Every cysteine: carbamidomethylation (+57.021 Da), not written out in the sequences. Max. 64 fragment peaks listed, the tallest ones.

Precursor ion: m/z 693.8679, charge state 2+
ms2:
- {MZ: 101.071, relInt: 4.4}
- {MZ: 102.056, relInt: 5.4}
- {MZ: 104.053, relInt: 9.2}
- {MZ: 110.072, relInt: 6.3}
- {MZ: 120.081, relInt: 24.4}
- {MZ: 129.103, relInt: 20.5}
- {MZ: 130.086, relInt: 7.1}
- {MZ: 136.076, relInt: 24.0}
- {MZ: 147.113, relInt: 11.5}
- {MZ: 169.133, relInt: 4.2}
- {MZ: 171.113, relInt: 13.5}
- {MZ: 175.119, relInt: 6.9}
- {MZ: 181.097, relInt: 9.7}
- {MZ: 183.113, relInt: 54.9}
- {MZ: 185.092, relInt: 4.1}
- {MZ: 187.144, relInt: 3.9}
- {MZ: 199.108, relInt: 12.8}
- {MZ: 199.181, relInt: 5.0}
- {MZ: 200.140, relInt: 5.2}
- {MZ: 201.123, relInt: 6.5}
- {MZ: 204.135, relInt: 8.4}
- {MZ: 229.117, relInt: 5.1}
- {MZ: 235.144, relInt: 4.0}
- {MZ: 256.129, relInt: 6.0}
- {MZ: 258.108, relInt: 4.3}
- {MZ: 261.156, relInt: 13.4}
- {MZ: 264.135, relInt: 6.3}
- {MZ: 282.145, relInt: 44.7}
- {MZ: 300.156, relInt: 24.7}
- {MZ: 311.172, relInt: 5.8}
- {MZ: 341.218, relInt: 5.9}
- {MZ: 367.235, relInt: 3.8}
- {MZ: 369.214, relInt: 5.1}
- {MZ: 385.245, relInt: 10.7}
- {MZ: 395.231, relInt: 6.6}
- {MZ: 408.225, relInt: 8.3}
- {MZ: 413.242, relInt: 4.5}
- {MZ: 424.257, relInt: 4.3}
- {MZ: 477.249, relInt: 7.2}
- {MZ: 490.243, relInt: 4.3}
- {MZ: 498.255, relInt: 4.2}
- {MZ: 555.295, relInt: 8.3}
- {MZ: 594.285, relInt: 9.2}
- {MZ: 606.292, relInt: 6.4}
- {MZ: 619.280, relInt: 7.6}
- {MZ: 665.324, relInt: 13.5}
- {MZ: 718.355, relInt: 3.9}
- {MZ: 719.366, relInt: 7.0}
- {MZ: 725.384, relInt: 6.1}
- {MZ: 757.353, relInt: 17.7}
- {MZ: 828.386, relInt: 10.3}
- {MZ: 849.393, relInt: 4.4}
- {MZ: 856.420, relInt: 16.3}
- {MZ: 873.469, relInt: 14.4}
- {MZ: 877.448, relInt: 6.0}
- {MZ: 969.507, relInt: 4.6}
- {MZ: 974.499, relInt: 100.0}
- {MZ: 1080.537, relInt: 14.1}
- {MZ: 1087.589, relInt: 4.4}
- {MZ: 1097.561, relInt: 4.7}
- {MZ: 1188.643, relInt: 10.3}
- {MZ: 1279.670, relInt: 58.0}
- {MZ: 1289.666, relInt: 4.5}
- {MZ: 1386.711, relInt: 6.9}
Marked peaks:
* 102.056 = Imm-E
* 129.103 = y1-H2O
* 130.086 = y1-NH3
* 147.113 = y1
* 171.113 = a2
* 181.097 = b2-H2O
* 199.108 = b2
* 200.140 = y2-H2O
* 201.123 = y2-NH3
* 256.129 = int(PSA)
* 282.145 = b3-H2O
* 300.156 = b3
* 369.214 = int(LPSA)
* 385.245 = a4
* 395.231 = b4-H2O
* 413.242 = b4
* 477.249 = y4
* 498.255 = int(PSAIE)
* 606.292 = y5
* 877.448 = y8
* 974.499 = y9
* 1087.589 = y10
* 1188.643 = y11
* 1289.666 = y12
Peptide matches: {"PTTLPSAIECVAK": "secure"}
Modified residues: only the fixed ones | Formula: C60H103N15O20S | Explained intensity: 44% | Backbone bonds with an ion: 8 of 12 | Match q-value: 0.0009 | Protein match: Uncharacterized protein (Tb07.13M20.330, Q57YB4) | Protein positions: 120-132 | Protein's organism: Trypanosoma brucei | Measured neutral mass: 1385.721 Da

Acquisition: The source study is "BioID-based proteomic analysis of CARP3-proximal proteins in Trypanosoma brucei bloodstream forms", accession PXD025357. Source species: Trypanosoma brucei. Sample conditions: material: cells; time: bloodstream form. enzyme=trypsin. Note that the instrument was Q Exactive. Note that fragments of known charge are reported as if singly charged.